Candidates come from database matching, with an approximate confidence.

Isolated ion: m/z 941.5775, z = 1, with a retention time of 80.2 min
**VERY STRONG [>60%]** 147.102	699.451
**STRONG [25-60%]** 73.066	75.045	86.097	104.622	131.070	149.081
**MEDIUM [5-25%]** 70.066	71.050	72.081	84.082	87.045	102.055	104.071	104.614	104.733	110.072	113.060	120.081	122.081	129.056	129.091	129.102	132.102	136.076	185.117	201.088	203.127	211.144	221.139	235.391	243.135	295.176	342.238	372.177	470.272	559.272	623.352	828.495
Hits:
1. LEARGILGL	almost certain
Modified residues: none | Elemental formula: C42H76N12O12 | Calculated monoisotopic mass: 940.5706 Da | Explained intensity: 23% | Bonds covered: 4 of 8 | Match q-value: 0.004 | Source protein: Cell division control protein 6 homolog (CDC6, Q99741) | Measured neutral mass: 940.570 Da | Order not fixed by the main ion series: A3-R4, G5-G8
Matched peaks: 86.097: immonium L/I, 102.055: immonium E, 132.102: y1, 243.135: b2, 470.272: b4, 623.352: b6-NH3, 699.451: y7, 828.495: y8

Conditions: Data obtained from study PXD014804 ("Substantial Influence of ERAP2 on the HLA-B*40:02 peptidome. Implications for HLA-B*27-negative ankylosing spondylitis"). Taxonomy: Homo sapiens. The sample: strain: HMy2.C1R transfected with HLA-B*40:02; material: B lymphoblastoid cells; extract: HLA class I-bound peptides (W6/32 immunoaffinity, acid elution). Protease: none. Note that the data were acquired on Q Exactive with HCD fragmentation.